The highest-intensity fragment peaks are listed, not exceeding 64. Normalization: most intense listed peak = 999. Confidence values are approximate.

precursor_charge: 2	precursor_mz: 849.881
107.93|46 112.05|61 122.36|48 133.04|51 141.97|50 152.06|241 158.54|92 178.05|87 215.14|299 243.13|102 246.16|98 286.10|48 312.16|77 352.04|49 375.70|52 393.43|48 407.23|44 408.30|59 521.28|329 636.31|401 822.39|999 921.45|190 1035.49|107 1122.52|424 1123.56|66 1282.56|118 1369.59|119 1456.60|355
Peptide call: EISSC(+57.02)SNVWDFQAR, probability 0.99
Calculated monoisotopic mass: 1697.7468 Da
Intensity explained: 79%
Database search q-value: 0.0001
Taxon: Escherichia coli
Assignments: C(cam) immonium = 133.04, a2 = 215.14, b2 = 243.13, y2 = 246.16, b3-18 = 312.16, y4 = 521.28, y5 = 636.31, y6 = 822.39, y7 = 921.45, y8 = 1035.49, y9 = 1122.52, y10 = 1282.56, y11 = 1369.59, y12 = 1456.60

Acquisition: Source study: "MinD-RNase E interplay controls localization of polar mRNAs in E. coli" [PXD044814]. Taxonomy: Escherichia coli. Experimental condition: strain: chi1488 (minicell-producing); material: minicells (cell poles); extract: anti-GFP pull-down of MS2-GFP-bound RNA, on-bead tryptic digest. The protein sample was treated with trypsin for digestion. Measurements were performed with Q Exactive Plus as the instrument. Fragments with a clear isotope pattern were recalculated as singly charged ions.